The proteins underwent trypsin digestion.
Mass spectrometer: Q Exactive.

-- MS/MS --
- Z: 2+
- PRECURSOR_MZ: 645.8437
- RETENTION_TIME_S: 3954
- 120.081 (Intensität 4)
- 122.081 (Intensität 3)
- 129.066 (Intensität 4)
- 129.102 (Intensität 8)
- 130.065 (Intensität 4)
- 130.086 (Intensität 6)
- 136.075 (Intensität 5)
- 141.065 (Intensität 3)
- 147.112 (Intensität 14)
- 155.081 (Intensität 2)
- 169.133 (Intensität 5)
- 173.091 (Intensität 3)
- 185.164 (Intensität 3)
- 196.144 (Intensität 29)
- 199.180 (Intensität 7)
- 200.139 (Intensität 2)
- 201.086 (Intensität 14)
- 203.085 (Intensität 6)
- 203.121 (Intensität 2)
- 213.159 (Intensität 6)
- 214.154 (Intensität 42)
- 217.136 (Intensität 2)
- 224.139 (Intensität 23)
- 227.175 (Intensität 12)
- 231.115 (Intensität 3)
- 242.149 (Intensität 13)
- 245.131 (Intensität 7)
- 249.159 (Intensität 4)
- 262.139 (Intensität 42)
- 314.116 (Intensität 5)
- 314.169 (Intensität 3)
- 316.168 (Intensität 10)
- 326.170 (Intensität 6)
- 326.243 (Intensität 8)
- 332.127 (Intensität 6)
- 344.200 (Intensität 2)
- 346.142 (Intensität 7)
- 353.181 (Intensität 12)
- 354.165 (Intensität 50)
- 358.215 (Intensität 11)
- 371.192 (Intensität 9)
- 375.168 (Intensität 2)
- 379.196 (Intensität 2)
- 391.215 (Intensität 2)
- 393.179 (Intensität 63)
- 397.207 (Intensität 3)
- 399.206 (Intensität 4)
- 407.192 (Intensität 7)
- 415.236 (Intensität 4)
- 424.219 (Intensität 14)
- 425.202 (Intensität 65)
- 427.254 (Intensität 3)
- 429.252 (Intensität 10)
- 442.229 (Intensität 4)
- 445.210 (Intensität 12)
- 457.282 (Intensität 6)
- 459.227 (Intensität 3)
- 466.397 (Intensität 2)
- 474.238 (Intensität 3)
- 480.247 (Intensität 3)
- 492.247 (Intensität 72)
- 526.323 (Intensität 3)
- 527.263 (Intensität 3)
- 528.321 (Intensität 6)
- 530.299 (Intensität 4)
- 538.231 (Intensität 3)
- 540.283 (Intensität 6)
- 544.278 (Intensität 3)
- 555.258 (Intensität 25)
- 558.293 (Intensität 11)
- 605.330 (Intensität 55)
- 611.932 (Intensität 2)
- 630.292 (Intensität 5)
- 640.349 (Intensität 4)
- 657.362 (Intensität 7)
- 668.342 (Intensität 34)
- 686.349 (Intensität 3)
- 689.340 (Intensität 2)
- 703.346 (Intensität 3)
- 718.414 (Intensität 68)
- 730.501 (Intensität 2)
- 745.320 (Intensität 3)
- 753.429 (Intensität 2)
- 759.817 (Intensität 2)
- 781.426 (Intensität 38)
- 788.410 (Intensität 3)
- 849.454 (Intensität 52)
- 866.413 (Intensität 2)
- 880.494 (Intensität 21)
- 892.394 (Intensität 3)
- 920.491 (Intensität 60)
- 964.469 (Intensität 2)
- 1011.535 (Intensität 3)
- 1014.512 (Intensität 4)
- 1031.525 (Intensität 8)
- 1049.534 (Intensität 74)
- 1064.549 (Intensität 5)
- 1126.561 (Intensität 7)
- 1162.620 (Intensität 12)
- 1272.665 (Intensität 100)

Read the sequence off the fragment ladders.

The neutral mass is 1289.673 Da for the 2+ precursor at m/z 645.8437.

Starting from water plus a proton (19.018), the y series reads from the C-terminus:
y1 147.112: +128.094 = K
y2 262.139: +115.027 = D
y3 393.179: +131.040 = M
y4 492.247: +99.068 = V
y5 605.330: +113.083 = L/I
y6 718.414: +113.084 = L/I
y7 849.454: +131.040 = M
y8 920.491: +71.037 = A
y9 1049.534: +129.043 = E
y10 1162.620: +113.086 = L/I
Taking the last y ion from MH+ leaves 128.06 = Q

b series, read from the N-terminus, starting from a proton (1.007):
b2 242.149: +241.142 = possibly L/I + Q
b3 371.192: +129.043 = E
b4 442.229: +71.037 = A
b6 686.349: +244.120 = possibly F + P, or L/I + M

The match is the peptide QLEAMLIVMDK. Its calculated mass is 1289.672 Da. The ladders do not distinguish L from I.

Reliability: 0.99
Peak identities:
129.102 → y(1)-H2O
130.086 → y(1)-NH3
147.112 → y(1)
173.091 → internal EA-CO
185.164 → internal IV-CO
199.180 → internal LI-CO
201.086 → internal EA
203.085 → internal AM
203.121 → internal VM-CO
213.159 → internal IV
214.154 → a(2)
217.136 → internal ML-CO
224.139 → b(2)-H2O
227.175 → internal LI
231.115 → internal VM
242.149 → b(2)
245.131 → internal ML
262.139 → y(2)
314.116 → internal EAM-H2O
314.169 → internal LEA
316.168 → internal AML
326.243 → internal LIV
332.127 → internal EAM
344.200 → internal IVM
346.142 → internal VMD
353.181 → b(3)-H2O
354.165 → b(3)-NH3
358.215 → internal MLI
371.192 → b(3)
375.168 → y(3)-H2O
393.179 → y(3)
424.219 → b(4)-H2O
425.202 → b(4)-NH3
429.252 → internal AMLI
442.229 → b(4)
445.210 → internal LEAM
457.282 → internal MLIV
459.227 → internal IVMD
474.238 → y(4)-H2O
492.247 → y(4)
555.258 → b(5)-H2O
605.330 → y(5)
668.342 → b(6)-H2O
686.349 → b(6)
718.414 → y(6)
781.426 → b(7)-H2O
849.454 → y(7)
880.494 → b(8)-H2O
920.491 → y(8)
1011.535 → b(9)-H2O
1031.525 → y(9)-H2O
1049.534 → y(9)
1126.561 → b(10)-H2O
1162.620 → y(10)